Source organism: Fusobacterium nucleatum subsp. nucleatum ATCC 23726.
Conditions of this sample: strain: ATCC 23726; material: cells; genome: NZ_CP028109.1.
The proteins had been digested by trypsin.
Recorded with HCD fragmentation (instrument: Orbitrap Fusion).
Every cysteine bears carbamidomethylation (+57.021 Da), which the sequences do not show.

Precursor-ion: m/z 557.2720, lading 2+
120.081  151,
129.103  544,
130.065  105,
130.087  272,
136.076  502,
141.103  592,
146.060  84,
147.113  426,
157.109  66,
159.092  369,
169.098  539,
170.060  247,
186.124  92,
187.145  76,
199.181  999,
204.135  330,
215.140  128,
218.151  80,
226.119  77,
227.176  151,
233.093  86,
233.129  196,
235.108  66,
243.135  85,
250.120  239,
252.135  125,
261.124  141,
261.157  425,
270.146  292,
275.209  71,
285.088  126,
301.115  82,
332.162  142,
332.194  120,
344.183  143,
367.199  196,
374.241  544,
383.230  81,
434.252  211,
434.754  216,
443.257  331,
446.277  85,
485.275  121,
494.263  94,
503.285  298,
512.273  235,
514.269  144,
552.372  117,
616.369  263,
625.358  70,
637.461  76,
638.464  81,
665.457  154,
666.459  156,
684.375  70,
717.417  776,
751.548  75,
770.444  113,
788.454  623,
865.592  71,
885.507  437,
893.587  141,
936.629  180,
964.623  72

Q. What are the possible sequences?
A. WDQGIFYGK (99%)

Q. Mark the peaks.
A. imm F at 120.08, y1-18 at 129.10, y1-17 at 130.09, imm Y at 136.08, y1 at 147.11, imm W at 159.09, y2-18 at 186.12, y2 at 204.14, y3 at 367.20, y4 at 514.27, y6 at 684.38
Likely interfering peptide: LIPATLELGGK (2+), giving b2 at 227.18, y3 at 261.16, y4 at 374.24, y5 at 503.29, y6 at 616.37, y7 at 717.42, y8 at 788.45, y9 at 885.51